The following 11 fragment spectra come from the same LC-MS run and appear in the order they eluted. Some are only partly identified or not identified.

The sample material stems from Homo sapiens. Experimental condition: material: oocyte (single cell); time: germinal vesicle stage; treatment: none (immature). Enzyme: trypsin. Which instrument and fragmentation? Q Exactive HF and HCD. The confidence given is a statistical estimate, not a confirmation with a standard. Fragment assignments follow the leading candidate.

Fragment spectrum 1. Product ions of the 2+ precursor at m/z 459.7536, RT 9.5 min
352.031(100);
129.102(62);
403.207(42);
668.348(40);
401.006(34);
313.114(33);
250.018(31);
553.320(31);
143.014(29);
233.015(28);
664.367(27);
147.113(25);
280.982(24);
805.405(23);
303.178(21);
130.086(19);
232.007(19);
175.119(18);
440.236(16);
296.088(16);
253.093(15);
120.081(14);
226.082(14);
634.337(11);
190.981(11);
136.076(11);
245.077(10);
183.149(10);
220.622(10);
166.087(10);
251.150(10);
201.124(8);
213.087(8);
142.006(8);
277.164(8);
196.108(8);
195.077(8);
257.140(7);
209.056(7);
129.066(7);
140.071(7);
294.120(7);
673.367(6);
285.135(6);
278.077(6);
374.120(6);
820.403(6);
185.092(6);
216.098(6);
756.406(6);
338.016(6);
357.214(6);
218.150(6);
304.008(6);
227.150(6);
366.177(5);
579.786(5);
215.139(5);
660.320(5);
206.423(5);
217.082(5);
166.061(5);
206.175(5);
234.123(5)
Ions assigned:
175.119 → y1
251.150 → b2
277.164 → y4++
303.178 → y2
366.177 → b3
403.207 → y6++
440.236 → y3
553.320 → y4
668.348 → y5
805.405 → y6
Interpretation: IHDLHQR
Estimated confidence: probable, 90%
Precursor mass error: +10.3 ppm
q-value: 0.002
Precursor neutral mass: 917.493 Da
Residues whose order the peaks leave open: none

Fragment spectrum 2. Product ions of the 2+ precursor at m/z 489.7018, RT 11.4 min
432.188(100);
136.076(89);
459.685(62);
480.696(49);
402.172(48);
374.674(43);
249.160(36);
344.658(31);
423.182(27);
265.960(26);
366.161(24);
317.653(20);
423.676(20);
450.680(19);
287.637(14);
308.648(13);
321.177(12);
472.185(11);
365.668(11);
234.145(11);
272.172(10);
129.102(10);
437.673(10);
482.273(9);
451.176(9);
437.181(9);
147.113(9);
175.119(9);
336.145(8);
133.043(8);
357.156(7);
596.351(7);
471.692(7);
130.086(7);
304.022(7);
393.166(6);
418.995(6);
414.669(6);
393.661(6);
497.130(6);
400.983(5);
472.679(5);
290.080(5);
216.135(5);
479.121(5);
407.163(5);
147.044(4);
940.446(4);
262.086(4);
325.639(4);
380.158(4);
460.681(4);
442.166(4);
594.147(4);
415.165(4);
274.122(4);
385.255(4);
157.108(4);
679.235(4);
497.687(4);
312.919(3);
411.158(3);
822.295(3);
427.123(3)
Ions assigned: none
Interpretation: no confident match
Precursor neutral mass: 977.389 Da

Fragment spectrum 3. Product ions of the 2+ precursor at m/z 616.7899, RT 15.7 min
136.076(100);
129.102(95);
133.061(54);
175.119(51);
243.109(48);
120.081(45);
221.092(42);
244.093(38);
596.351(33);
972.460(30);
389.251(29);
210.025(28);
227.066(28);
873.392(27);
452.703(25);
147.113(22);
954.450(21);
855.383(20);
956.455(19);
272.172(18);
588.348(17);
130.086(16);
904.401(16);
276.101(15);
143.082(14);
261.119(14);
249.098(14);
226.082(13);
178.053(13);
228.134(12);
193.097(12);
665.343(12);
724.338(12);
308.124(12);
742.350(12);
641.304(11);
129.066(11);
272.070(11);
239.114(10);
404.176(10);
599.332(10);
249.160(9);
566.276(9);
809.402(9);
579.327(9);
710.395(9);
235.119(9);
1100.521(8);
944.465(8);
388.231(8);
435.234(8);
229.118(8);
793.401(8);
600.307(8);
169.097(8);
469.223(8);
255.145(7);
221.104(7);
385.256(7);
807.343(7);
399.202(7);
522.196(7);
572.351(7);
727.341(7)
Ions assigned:
133.061 → y1
136.076 → Imm-Y
193.097 → a2
221.092 → b2
243.109 → y2-H2O
244.093 → y2-NH3
261.119 → y2
308.124 → b3
435.234 → int(PVHT)
469.223 → int(VHTM)
566.276 → int(PVHTM)
641.304 → b6
665.343 → int(PVHTMV)
724.338 → b7-H2O
742.350 → b7
855.383 → b8-H2O
873.392 → b8
944.465 → a9
954.450 → b9-H2O
972.460 → b9
1100.521 → b10
Interpretation: YGSPVHTMVQN
Estimated confidence: secure, 99%
Precursor mass error: -0.3 ppm
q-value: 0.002
Precursor neutral mass: 1231.565 Da
Residues whose order the peaks leave open: Y1-G2, P4-H6

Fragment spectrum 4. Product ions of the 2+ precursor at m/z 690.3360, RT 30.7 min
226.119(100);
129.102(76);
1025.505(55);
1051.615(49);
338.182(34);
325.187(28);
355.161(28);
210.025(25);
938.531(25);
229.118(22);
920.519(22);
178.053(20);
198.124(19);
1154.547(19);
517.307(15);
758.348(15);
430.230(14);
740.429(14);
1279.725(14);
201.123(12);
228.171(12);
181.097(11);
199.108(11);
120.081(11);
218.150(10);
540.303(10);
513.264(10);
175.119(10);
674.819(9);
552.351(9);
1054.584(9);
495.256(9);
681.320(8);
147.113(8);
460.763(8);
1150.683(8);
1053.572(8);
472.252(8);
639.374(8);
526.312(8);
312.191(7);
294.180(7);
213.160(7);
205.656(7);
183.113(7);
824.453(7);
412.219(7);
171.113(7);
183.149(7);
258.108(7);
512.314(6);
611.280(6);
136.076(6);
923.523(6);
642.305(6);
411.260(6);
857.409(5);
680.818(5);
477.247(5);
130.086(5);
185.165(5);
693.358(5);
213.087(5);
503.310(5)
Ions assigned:
120.081 → Imm-F
136.076 → Imm-Y
175.119 → y1
198.124 → a2
226.119 → b2
338.182 → y2
355.161 → b3
611.280 → y5
758.348 → y6
857.409 → y7
1025.505 → y9
1154.547 → y10
Interpretation: PQEPAVFSADYR
Estimated confidence: secure, 99%
Precursor mass error: +4.1 ppm
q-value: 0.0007
Precursor neutral mass: 1378.657 Da
Residues whose order the peaks leave open: P1-Q2, P4-A5, S8-D10

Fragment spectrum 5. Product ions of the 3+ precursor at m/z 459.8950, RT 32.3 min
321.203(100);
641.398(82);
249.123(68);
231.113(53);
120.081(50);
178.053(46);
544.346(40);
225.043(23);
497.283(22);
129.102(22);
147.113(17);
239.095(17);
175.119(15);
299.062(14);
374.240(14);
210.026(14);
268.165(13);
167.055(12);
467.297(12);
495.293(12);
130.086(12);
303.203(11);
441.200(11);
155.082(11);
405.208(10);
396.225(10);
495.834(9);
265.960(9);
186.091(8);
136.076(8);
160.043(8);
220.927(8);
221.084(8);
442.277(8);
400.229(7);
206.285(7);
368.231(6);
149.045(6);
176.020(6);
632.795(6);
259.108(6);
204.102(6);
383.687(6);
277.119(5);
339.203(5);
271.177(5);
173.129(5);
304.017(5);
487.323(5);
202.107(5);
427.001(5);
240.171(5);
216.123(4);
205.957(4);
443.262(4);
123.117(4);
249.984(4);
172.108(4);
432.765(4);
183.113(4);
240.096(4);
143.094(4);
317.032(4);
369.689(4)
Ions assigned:
173.129 → a2
175.119 → y1
183.113 → b2-H2O
400.229 → y3
497.283 → y4
632.795 → y11++
Interpretation: LSVISVEDPPQR plus a calcium ion in place of two protons (+37.947 Da), site not determined
Estimated confidence: outside chance, 35%
Competing matches: other [favoured, 65%]
Precursor neutral mass: 1376.663 Da

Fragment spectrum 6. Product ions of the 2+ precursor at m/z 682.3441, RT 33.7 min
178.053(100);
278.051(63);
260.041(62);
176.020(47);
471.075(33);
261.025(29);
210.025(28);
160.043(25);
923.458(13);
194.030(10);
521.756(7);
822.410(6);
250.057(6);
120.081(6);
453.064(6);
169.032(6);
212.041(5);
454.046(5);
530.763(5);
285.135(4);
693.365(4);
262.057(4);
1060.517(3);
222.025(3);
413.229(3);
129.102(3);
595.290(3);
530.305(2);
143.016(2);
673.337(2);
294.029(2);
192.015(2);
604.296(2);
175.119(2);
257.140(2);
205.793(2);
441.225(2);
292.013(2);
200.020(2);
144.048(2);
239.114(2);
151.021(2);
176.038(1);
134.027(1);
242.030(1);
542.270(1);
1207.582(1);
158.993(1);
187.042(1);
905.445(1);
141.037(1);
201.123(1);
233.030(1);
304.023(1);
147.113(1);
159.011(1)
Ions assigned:
120.081 → Imm-F
129.102 → a2
175.119 → y1
413.229 → a4
441.225 → b4
521.756 → y9-H2O++
530.305 → y5
530.763 → y9++
542.270 → b5
595.290 → b11++
604.296 → y10++
673.337 → p-H2O++
693.365 → y6
822.410 → y7
905.445 → y8-H2O
923.458 → y8
1060.517 → y9
1207.582 → y10
Interpretation: GVFHTEYGALNR
Estimated confidence: probable, 90%
Precursor mass error: +4.1 ppm
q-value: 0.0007
Precursor neutral mass: 1362.674 Da
Residues whose order the peaks leave open: G1-V2, G8-N11

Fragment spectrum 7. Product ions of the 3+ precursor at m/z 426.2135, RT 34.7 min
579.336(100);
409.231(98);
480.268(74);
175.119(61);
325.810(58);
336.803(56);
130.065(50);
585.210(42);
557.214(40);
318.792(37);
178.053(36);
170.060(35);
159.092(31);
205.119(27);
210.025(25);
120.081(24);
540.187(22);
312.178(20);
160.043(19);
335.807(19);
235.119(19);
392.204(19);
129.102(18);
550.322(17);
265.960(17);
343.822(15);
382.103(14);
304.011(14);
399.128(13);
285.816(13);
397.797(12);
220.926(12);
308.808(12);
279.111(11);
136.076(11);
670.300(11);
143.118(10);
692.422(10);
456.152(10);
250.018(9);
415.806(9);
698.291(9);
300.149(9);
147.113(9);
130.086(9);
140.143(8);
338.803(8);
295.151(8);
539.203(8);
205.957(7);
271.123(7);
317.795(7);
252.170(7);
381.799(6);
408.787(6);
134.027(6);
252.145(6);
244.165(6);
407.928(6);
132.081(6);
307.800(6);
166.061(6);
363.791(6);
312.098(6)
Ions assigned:
159.092 → Imm-W
175.119 → y1
205.119 → y3++
235.119 → int(PH)
295.151 → y2-NH3
312.178 → y2
382.103 → b3-NH3
392.204 → y3-NH3
399.128 → b3
409.231 → y3
480.268 → y4
557.214 → a4
579.336 → y5
585.210 → b4
670.300 → a5
692.422 → y6
698.291 → b5
Interpretation: WDN(-17.03)WIVAPHR
Estimated confidence: favoured, 70%
Competing matches: other [outside chance, 30%]
Precursor neutral mass: 1275.619 Da

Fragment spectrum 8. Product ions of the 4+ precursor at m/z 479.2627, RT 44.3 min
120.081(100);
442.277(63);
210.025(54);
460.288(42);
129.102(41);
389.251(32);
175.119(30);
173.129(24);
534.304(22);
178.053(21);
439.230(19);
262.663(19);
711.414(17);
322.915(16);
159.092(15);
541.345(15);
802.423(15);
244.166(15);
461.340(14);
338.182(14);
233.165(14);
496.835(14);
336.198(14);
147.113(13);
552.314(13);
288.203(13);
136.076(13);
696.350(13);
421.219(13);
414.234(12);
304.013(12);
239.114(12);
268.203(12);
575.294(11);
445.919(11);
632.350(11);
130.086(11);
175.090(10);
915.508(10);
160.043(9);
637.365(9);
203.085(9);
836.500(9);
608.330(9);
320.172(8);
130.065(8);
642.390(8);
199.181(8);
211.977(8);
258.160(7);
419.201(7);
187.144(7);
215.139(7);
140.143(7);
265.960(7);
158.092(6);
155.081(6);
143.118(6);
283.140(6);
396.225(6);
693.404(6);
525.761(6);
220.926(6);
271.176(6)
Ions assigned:
120.081 → Imm-F
158.092 → y1-NH3
173.129 → a2
175.119 → y1
187.144 → int(TL-CO)
215.139 → int(TL)
239.114 → int(HT)
271.176 → y2-NH3
288.203 → y2
320.172 → b3-H2O
338.182 → b3
389.251 → y3
414.234 → int(GDKL)
421.219 → b4-H2O
439.230 → b4
442.277 → y4-H2O
460.288 → y4
534.304 → b5-H2O
541.345 → y5-H2O
552.314 → b5
608.330 → y11++
642.390 → y6
802.423 → y7
915.508 → y8
Interpretation: SLHTLFGDKLC(+57.02)T(-18.01)VATLR
Estimated confidence: uncertain, 55%
Competing matches: SLHTLFGDKLC(+57.02)TVAT(-18.01)LR [outside chance, 10%]; other [outside chance, 35%]
The doubt is over which residue is modified.
Precursor neutral mass: 1913.022 Da

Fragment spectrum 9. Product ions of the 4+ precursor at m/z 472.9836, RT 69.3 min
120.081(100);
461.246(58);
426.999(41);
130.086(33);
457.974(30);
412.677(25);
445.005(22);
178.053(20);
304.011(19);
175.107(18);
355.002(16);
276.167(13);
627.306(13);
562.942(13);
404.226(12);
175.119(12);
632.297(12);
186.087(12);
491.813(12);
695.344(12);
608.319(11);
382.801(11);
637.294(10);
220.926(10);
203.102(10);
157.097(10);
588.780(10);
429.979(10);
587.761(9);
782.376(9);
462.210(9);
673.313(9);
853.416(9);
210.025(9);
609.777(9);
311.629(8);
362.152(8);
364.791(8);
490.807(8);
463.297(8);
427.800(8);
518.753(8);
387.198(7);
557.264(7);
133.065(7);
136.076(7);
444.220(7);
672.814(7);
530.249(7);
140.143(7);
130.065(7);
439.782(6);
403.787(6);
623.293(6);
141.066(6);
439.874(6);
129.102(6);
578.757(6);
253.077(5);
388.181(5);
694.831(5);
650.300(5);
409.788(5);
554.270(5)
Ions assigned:
120.081 → Imm-F
175.107 → a2
175.119 → y1
203.102 → b2
276.167 → y2
387.198 → y3-NH3
388.181 → b4
404.226 → y3
444.220 → y4-NH3
461.246 → y4
608.319 → y5
609.777 → y11++
650.300 → y12-H2O++
694.831 → y13++
695.344 → y6
782.376 → y7
853.416 → y8
Interpretation: TTANLAVDVIASSFGQTR and a calcium ion in place of two protons (+37.947 Da), position not fixed by the fragments
Estimated confidence: probable, 90%
Precursor neutral mass: 1887.905 Da

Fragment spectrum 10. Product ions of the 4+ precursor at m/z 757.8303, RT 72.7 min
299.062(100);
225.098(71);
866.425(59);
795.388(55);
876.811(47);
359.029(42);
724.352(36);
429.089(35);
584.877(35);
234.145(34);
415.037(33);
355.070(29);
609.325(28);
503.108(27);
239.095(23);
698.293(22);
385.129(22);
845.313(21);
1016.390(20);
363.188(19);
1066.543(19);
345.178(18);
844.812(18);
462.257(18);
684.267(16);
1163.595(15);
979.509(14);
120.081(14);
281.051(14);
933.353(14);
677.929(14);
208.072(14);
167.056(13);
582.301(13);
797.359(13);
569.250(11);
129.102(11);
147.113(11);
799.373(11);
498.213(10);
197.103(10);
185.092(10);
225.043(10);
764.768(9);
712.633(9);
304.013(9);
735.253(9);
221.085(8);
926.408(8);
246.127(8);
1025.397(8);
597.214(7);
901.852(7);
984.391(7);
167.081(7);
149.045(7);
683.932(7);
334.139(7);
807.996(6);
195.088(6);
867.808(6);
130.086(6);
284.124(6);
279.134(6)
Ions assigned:
120.081 → Imm-F
129.102 → y1-H2O
130.086 → y1-NH3
147.113 → y1
167.081 → int(PS-H2O)
185.092 → int(PS)
197.103 → a2
225.098 → b2
234.145 → y2
284.124 → int(PAD)
334.139 → int(ADF)
345.178 → y3-H2O
363.188 → y3
385.129 → b3
462.257 → y4
498.213 → b4
569.250 → b5
582.301 → y11++
597.214 → b10++
609.325 → y5
698.293 → b6
724.352 → y6
735.253 → b12++
795.388 → y7
797.359 → b7
866.425 → y8
867.808 → b15-H2O++
876.811 → b15++
926.408 → b8
933.353 → b16++
979.509 → y9
1016.390 → b18-H2O++
1025.397 → b18++
1066.543 → y10
1163.595 → y11
Interpretation: SHC(+57.02)IAEVENDEM(+15.99)PADLPSLAADFVESK with a potassium ion in place of a proton (+37.956 Da); the site is not settled
Estimated confidence: probable, 90%
Precursor neutral mass: 3027.292 Da

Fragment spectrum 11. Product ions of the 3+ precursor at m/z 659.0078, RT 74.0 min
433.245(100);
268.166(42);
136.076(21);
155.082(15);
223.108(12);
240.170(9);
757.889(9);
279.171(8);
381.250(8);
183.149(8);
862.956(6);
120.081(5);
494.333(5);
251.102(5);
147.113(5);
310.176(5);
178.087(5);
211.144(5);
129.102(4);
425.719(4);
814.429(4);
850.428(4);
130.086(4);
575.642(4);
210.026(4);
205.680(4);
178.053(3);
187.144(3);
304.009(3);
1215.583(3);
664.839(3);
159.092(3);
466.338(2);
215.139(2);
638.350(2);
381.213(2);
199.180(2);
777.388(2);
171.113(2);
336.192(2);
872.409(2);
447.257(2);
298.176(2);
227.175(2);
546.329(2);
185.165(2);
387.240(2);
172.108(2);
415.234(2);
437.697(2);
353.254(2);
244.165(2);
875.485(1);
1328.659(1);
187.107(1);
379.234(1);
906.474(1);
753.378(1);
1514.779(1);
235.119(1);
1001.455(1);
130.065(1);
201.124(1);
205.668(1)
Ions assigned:
129.102 → y1-H2O
130.086 → y1-NH3
136.076 → Imm-Y
147.113 → y1
223.108 → a2
251.102 → b2
298.176 → int(SPL)
310.176 → y2
381.213 → y3
425.719 → y8++
575.642 → y16+++
638.350 → y6
664.839 → y12++
753.378 → y7
757.889 → y14++
814.429 → y15++
850.428 → y8
862.956 → y16++
906.474 → y17++
1001.455 → y9
1215.583 → y11
1328.659 → y12
1514.779 → y14
Interpretation: YSPLSVLTIEPDGSIAYK with a sodium ion in place of a proton (+21.982 Da); the site is not settled
Estimated confidence: probable, 90%
Precursor neutral mass: 1974.002 Da